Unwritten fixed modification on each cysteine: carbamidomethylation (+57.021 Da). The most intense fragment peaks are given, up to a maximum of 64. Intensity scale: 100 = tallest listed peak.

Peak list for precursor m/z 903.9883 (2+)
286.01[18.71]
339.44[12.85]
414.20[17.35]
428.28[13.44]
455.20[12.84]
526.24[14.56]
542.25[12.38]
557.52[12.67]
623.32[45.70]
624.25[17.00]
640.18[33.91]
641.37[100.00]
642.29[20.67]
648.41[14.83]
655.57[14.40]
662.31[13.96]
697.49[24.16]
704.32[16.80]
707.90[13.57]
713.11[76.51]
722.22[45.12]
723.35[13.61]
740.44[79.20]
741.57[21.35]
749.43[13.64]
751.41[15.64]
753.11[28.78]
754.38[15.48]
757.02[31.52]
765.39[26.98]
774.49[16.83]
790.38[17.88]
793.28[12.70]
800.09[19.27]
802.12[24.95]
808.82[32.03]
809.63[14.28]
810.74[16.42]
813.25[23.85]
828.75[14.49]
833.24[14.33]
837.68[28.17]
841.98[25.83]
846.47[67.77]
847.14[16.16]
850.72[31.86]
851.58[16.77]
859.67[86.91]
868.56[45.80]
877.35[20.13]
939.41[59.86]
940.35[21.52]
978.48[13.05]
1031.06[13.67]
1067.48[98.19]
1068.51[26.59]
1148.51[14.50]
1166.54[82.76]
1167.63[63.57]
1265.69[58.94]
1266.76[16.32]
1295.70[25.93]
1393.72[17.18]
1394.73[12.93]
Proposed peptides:
- DAVQKVVKGNQKFSSTA: 99%
Chemical formula: C78H131N23O26
Calculated mass: 1805.9636 Da
Precursor mass error: -0.8 ppm
Source protein: 26S proteasome regulatory subunit 7 homolog (rpt1, O42931)
Precursor neutral mass: 1805.962 Da
Residues the ladder does not order: A2-V3, G9-Q11, F13-S14
Annotated peaks: b3 = 286.01; b4 = 414.20; b5 = 542.25; b6-H2O = 623.32; y6 = 640.18; b6 = 641.37; b6 M+1 = 642.29; b12²⁺ = 648.41; y13²⁺ = 697.49; b7 = 740.44; b7 M+1 = 741.57; y7-NH3 = 751.41; b14²⁺ = 765.39; b15²⁺ = 808.82; y16²⁺ = 846.47; b16²⁺ = 859.67; b8 = 868.56; y9 = 939.41; y9 M+1 = 940.35; y10 = 1067.48; y10 M+1 = 1068.51; y11 = 1166.54; y12 = 1265.69; y12 M+1 = 1266.76; b12 = 1295.70; y13 = 1393.72; y13 M+1 = 1394.73

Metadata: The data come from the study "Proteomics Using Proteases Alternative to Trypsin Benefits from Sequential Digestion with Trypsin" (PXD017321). The material is from Schizosaccharomyces pombe OY26. Experimental condition: strain: oy26; material: whole cell lysate; extract: in-gel digest with AspN. Protease: Asp-N. The measurements used LTQ Orbitrap Elite as the mass spectrometer and CID for fragmentation. The fragment scans are low resolution (about ±0.5 m/z).